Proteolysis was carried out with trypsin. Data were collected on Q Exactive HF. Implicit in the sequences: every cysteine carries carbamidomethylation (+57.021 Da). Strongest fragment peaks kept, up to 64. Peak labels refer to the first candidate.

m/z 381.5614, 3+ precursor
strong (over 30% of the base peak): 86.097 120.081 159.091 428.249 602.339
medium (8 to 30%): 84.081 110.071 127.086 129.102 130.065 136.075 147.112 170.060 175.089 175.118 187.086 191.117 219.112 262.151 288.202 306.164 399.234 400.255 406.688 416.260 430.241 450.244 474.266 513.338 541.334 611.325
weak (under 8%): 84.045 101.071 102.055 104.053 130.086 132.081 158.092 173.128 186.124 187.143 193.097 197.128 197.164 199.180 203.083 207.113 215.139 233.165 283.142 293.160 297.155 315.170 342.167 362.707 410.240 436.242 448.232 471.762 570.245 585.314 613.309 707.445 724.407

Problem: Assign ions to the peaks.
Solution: 175.118 -> y1 +R, 288.202 -> y2 +L, 416.260 -> y3 +Q, 602.339 -> y4 +W, 186.124 -> b2 +KG, 428.249 -> b4 +EI, 541.334 -> b5 +I, 158.092 -> y1-NH3, 399.234 -> y3-NH3, 585.314 -> y4-NH3, 293.160 -> y4-NH3++, 297.155 -> b3-H2O, 410.240 -> b4-H2O, 400.255 -> a4, 513.338 -> a5, 84.045 -> imm(E-H2O), 84.081 -> imm(K-NH3), 86.097 -> imm(L/I), 101.071 -> imm(Q), 102.055 -> imm(E), 159.091 -> imm(W)

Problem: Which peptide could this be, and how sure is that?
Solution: KGEIIWQLR [very high]

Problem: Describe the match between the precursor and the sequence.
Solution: Calculated m/z 381.5609 implies an error of +1.4 ppm.

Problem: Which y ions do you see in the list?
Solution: y1, y2, y3 and y4.